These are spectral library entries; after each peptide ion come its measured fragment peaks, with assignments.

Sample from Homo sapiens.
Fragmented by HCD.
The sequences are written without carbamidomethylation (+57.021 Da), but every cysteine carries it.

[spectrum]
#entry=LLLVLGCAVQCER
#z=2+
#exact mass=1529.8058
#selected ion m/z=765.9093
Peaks
109.853(0.03)
110.071(0.04)
120.081(0.26)
129.103(0.06)
133.043(0.06) <imm C(cam)>
136.076(0.17)
147.113(0.05)
159.092(0.03)
169.135(0.04)
171.076(0.03)
173.128(0.08)
175.119(0.22) <y1>
185.092(0.05)
185.165(0.14) <LV-CO internal>
187.144(0.04)
191.478(0.04)
199.054(0.03)
199.180(0.31) <a2>
201.124(0.06)
211.147(0.03)
213.159(0.13) <LV internal>
215.140(0.04)
215.612(0.03)
227.048(0.12)
227.175(0.80) <b2>
228.135(0.14) <VQ internal>
231.097(0.06)
233.165(0.05)
256.130(0.16)
261.157(0.04)
289.095(0.04) <QC internal>
295.235(0.04)
298.140(0.06)
303.176(0.05)
311.175(0.04)
326.241(0.27) <LLV internal>
340.259(0.54) <b3>
385.172(0.38)
411.331(0.13) <a4>
416.264(0.05)
439.327(0.20) <b4>
464.191(0.05) <y3>
468.188(0.05)
498.254(0.15)
518.261(0.04)
592.250(0.16) <y4>
612.385(0.37)
691.318(0.07) <y5>
727.409(0.04)
762.354(0.16) <y6>
804.397(0.08)
841.441(0.11)
922.382(0.16) <y7>
979.409(1.00) <y8>
1014.557(0.05)
1027.519(0.14)
1092.498(0.69) <y9>
1093.486(0.25)
1184.624(0.04)
1191.566(0.26) <y10>
1192.552(0.08)
1270.573(0.04)
1304.640(0.14) <y11>
1305.623(0.06)
Estimated probability: 0.99

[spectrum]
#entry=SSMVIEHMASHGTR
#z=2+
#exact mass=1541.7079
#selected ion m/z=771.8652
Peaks
110.072(0.20) <imm H>
132.708(0.02)
133.105(0.02)
142.628(0.02)
175.120(0.08) <y1>
193.111(0.04)
203.123(0.08) <MV-CO internal>
213.162(0.04) <VI internal>
221.087(0.04)
221.105(0.04)
231.119(0.04) <MV internal>
243.136(0.06) <IE internal>
249.101(0.09)
256.802(0.04)
269.108(0.07) <HM internal>
270.094(0.03)
276.169(0.06) <y2>
278.120(0.17) <a3>
288.103(0.64) <b3-H2O>
294.397(0.04)
306.114(0.49) <b3>
333.191(0.20) <y3>
370.021(0.04)
377.189(0.24) <a4>
380.147(0.06)
380.197(0.07) <IEH internal>
387.172(0.07) <b4-H2O>
392.209(0.04)
405.183(0.42) <b4>
470.249(0.17) <y4>
557.282(0.39) <y5>
562.607(0.05)
610.310(0.07) <y6-H2O>
628.320(0.73) <y6>
643.308(0.04)
759.361(0.81) <y7>
784.373(0.08) <b7>
785.393(0.05)
822.534(0.06)
896.425(1.00) <y8>
898.414(0.08)
1007.445(0.16)
1025.465(0.80) <y9>
1061.443(0.06)
1117.675(0.05)
1138.555(0.52) <y10>
Estimated probability: 0.99

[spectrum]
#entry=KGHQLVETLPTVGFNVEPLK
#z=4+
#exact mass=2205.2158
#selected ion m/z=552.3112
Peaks
116.071(0.02)
120.081(1.00) <imm F>
125.958(0.02)
129.102(0.13) <y1-H2O>
130.086(0.08) <y1-NH3>
143.385(0.03)
147.113(0.21) <y1>
158.439(0.02)
159.236(0.02)
169.134(0.04)
171.112(0.13) <PT-CO internal>
171.149(0.07)
177.102(0.26) <GF-CO internal>
181.098(0.29) <PT-H2O internal>
183.113(0.05) <TV-H2O internal>
183.150(0.03) <LP-CO internal>
187.143(0.03)
199.107(0.16) <PT internal>
200.140(0.03)
201.124(0.03) <TV internal>
205.097(0.09) <GF internal>
211.144(0.06) <LP internal>
252.170(0.04)
260.197(0.04) <y2>
262.119(0.06) <FN internal>
264.097(0.04)
270.182(0.04)
280.165(0.06) <PTV-H2O internal>
293.693(0.03)
298.178(0.04) <PTV internal>
319.142(0.04) <GFN internal>
323.182(0.03) <b3>
337.182(0.05)
355.200(0.05) <PTVG internal>
357.250(0.74) <y3>
451.249(0.03)
454.974(0.18)
464.970(0.13)
468.283(0.33) <y4-H2O>
479.977(0.16)
486.294(0.16) <y4>
503.789(0.05) <b9++>
506.986(0.04)
564.326(0.08) <b5>
585.364(0.28) <y5>
593.835(0.05) <b11-H2O++>
624.343(0.04)
663.394(0.05) <b6>
682.378(0.09) <y6-NH3>
699.406(0.58) <y6>
846.476(0.19) <y7>
856.340(0.04)
876.485(0.06)
886.469(0.06) <y8-NH3>
894.494(0.05)
903.497(0.47) <y8>
1002.559(0.05) <y9>
1006.570(0.37) <b9>
1314.221(0.05)
1662.328(0.05)
Estimated probability: 0.99

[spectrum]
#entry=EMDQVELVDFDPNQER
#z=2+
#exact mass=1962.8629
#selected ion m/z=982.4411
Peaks
146.647(0.02)
164.331(0.02)
169.097(0.02)
175.119(0.04) <y1>
201.124(0.03) <VE-CO internal>
219.219(0.02)
222.530(0.02)
229.118(0.03) <VE internal>
236.182(0.02)
243.079(0.03) <b2-H2O>
244.093(0.17) <DQ internal>
247.314(0.02)
250.402(0.02)
304.162(0.03) <y2>
333.070(0.03)
343.161(0.05) <DQV internal>
354.165(0.03)
358.106(0.12) <b3-H2O>
364.895(0.03)
375.132(0.12) <MDQ internal>
486.168(0.06) <b4-H2O>
504.176(0.14) <b4>
575.248(0.03) <a5>
585.230(0.11) <b5-H2O>
598.688(0.03)
603.243(0.11) <b5>
643.315(1.00) <y5>
726.370(0.04)
732.285(0.07) <b6>
758.343(0.12) <y6>
804.933(0.05)
831.390(0.03)
843.588(0.04)
845.367(0.05) <b7>
850.130(0.05)
850.459(0.05)
905.407(0.19) <y7>
1020.435(0.54) <y8>
1119.509(0.39) <y9>
1232.591(0.27) <y10>
1343.607(0.07)
1361.635(0.37) <y11>
1460.707(0.15) <y12>
1462.662(0.04)
1914.661(0.05)
Estimated probability: 0.99